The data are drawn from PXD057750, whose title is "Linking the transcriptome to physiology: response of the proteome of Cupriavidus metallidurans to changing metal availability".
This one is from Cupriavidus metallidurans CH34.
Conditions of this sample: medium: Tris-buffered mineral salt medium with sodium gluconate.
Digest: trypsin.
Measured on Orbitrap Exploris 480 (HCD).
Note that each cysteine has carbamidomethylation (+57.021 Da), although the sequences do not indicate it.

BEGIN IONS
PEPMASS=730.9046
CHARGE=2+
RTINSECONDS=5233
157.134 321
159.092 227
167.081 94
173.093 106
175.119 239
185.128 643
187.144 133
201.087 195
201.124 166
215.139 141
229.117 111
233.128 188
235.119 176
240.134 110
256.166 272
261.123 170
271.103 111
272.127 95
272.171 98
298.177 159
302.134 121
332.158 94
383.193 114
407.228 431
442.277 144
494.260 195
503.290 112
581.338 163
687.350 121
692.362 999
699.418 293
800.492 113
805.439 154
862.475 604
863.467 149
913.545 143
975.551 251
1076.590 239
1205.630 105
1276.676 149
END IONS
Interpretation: LAAETLGLPTSPYK (confidence 99%)
PTMs: none
Calculated mass: 1459.7922 Da
Error: +1.6 ppm
Cleavages seen: 9 of 13
Marked peaks:
407.228  y(3)
494.260  y(4)
692.362  y(6)
805.439  y(7)
862.475  y(8)
975.551  y(9)
1076.590  y(10)
1205.630  y(11)
1276.676  y(12)
185.128  b(2)
256.166  b(3)
157.134  a(2)
173.093  int. AE-CO
187.144  int. TL-CO
201.087  int. AE
215.139  int. TL
233.128  int. PY-CO
261.123  int. PY
302.134  int. AET
383.193  int. PTSP